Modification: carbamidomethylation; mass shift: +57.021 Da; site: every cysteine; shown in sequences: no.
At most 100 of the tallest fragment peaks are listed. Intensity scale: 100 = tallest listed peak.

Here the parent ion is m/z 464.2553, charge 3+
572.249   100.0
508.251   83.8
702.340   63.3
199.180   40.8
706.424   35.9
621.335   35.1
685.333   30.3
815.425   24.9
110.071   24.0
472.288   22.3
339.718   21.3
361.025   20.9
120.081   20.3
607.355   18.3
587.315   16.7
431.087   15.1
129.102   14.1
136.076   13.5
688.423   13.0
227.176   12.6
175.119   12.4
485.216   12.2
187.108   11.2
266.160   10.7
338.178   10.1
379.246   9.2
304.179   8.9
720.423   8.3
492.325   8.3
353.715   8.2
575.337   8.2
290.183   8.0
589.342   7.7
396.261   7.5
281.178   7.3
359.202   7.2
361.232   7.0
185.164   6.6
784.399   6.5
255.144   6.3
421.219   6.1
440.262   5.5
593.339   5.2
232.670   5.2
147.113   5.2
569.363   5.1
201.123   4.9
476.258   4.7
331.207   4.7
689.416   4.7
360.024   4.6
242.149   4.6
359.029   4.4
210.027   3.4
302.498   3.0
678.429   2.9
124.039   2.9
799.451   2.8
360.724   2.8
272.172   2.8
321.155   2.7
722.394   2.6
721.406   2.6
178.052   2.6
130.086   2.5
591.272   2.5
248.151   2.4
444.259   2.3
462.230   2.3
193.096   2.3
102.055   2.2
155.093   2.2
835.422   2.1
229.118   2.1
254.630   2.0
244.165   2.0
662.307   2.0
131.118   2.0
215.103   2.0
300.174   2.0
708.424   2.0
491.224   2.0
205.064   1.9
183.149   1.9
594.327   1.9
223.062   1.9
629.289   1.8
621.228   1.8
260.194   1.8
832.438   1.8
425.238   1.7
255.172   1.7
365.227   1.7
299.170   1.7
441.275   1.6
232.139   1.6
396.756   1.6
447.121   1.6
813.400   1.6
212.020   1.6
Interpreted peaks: 110.07 = imm(H) | 136.08 = imm(Y) | 175.12 = y1 | 248.15 = b2-H2O | 266.16 = b2 | 304.18 = b5^2 | 321.16 = y2-NH3 | 338.18 = y2 | 353.72 = b6^2 | 361.23 = b3-H2O | 379.25 = b3 | 421.22 = y3-CH4SO | 485.22 = y3 | 492.33 = b4 | 508.25 = y4-CH4SO | 572.25 = y4 | 589.34 = b5-H2O | 607.36 = b5 | 621.34 = y5-CH4SO | 678.43 = a6 | 685.33 = y5 | 706.42 = b6 | 784.40 = y6
Leading candidate: HKLIDVISM[+15.9949]YR
How sure: 99%
Close rivals: none
Modified residues: oxidation on M9 | Elemental formula: C62H103N17O17S | Calculated mass: 1389.7439 Da | Precursor error: +0.2 ppm | Share of listed intensity explained: 47% | Bond coverage: 9 of 10 | Source protein: Apolipoprotein B-100 (APOB, P04114) | Residues: 4260-4270 | Species: Homo sapiens | Stretches of unproven order: H1-K2
Apparently also in the isolation window: ILDDLSPR/2 at m/z 464.76, with 227.18 = b2 | 272.17 = y2 | 359.20 = y3 | 472.29 = y4 | 587.32 = y5 | 702.34 = y6 | 815.43 = y7

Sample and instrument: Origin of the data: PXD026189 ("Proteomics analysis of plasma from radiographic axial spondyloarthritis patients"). Sample species: Homo sapiens. Plasma proteomics of biologic-naive axial spondyloarthritis patients before and during treatment with the TNF inhibitor adalimumab, sampled at baseline, day 3-5, week 2 and week 14. Patients were classified as responders or non-responders by ASAS20 at week 14 to find markers of treatment effect and response. Recorded for this sample: material: depleted plasma; treatment: adalimumab; clinical group: axial spondyloarthritis, non-responder. Peptides were produced with trypsin as the protease. For these measurements the instrument was Q Exactive HF.